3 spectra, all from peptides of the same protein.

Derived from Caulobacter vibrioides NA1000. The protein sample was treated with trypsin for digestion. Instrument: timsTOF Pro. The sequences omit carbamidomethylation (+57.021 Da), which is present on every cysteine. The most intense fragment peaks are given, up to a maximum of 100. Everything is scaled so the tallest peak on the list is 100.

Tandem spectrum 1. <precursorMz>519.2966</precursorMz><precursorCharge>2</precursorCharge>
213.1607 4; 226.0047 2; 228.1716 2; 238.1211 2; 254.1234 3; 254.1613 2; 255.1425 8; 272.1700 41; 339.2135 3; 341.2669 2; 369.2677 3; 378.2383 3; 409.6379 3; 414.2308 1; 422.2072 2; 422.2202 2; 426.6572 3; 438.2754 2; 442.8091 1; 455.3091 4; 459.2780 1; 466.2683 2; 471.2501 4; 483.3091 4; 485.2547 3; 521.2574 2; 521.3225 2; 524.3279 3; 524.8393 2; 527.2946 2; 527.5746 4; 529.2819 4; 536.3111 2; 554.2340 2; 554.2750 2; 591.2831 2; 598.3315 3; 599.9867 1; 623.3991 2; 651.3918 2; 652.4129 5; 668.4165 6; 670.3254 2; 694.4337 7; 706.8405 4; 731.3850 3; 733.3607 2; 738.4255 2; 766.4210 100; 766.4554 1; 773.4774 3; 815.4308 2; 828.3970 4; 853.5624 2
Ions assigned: y2 +PR 272.1700, b2 +VL 213.1607, b3 +R 369.2677, b4 +N 483.3091, b6 +PA 651.3918, b7 +D 766.4210, y2-H2O 254.1613, y2-NH3 255.1425, b4-NH3 466.2683, a3 341.2669, a4 455.3091, a6 623.3991, a7 738.4255
Assignment: VLRNPADPR
Estimated confidence: near certain

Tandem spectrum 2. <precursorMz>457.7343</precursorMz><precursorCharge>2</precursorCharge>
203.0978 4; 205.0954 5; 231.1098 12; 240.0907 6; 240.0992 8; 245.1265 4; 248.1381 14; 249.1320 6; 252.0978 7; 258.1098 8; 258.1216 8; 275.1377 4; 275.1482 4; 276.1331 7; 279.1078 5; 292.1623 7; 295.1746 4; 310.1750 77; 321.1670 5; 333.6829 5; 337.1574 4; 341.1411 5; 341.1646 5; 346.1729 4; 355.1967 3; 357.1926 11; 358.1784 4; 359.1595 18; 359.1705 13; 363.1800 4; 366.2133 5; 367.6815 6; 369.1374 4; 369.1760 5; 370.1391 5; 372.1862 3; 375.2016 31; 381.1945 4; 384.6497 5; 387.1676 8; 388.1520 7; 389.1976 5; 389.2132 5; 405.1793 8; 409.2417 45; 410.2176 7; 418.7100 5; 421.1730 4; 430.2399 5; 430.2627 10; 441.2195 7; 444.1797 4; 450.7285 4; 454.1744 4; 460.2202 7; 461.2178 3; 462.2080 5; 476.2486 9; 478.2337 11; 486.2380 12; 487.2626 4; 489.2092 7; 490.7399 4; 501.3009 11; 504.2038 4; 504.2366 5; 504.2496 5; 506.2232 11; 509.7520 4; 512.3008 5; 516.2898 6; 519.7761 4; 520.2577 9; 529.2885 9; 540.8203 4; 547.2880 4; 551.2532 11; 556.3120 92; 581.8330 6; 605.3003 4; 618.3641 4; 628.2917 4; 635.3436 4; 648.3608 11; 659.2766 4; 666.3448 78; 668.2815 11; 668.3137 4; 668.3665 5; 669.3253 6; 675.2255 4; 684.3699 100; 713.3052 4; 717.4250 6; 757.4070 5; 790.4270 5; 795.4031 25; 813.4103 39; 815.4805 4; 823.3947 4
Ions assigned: y2 +YK 310.1750, y3 +V 409.2417, y4 +F 556.3120, y5 +Q 684.3699, y6 +E 813.4103, b3 +TEQ 359.1595, b4 +F 506.2232, y2-H2O 292.1623, y6-H2O 795.4031, b3-H2O 341.1411, internal-QFV 375.2016, internal-EQF-H2O 387.1676, internal-EQF 405.1793
Assignment: TEQFVYK
Estimated confidence: near certain

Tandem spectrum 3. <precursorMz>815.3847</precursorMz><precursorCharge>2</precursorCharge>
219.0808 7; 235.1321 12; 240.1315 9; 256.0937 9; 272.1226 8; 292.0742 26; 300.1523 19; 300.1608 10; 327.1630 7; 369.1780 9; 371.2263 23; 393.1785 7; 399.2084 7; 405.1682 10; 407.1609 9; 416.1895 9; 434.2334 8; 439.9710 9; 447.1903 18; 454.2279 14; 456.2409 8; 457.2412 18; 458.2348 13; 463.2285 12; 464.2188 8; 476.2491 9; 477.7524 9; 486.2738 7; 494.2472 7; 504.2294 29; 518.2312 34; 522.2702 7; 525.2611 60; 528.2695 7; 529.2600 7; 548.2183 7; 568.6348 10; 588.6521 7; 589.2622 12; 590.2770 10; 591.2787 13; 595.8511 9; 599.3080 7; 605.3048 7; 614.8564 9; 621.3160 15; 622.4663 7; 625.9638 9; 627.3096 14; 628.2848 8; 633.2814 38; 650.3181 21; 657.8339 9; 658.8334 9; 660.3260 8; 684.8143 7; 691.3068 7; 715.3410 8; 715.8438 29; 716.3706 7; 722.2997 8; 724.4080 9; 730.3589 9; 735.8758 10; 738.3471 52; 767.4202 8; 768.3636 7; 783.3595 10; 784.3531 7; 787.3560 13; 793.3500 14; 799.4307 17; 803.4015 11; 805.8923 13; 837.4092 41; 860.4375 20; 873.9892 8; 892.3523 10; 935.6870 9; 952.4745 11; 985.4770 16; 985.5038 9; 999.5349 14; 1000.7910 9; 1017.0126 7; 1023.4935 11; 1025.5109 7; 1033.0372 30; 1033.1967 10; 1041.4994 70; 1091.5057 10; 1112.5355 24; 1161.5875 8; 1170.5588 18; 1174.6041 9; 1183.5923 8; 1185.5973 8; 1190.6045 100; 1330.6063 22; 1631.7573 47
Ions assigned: y5 591.2787, y6 +F 738.3471, y7 +V 837.4092, y9 +GF 1041.4994, y10 +A 1112.5355, y11 +A 1183.5923, y12 +M(+15.99) 1330.6063, y13++ +V 715.3410, b3 +AEV 300.1523, b4 +M(+15.99) 447.1903, b5 +A 518.2312, b6 +A 589.2622, b8 +GF 793.3500, y9-H2O 1023.4935, b5-CH4SO 454.2279, b7-H2O 628.2848
Assignment: AEVM(+15.99)AAGFVFEGETR
Estimated confidence: near certain

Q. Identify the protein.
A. Methyltransferase (CCNA_01415, A0A0H3C813).

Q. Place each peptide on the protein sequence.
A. AEVMAAGFVFEGETR (217-231), VLRNPADPR (232-240), TEQFVYK (253-259).

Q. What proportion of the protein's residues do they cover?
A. Covered: 31 of 265 residues = 12%.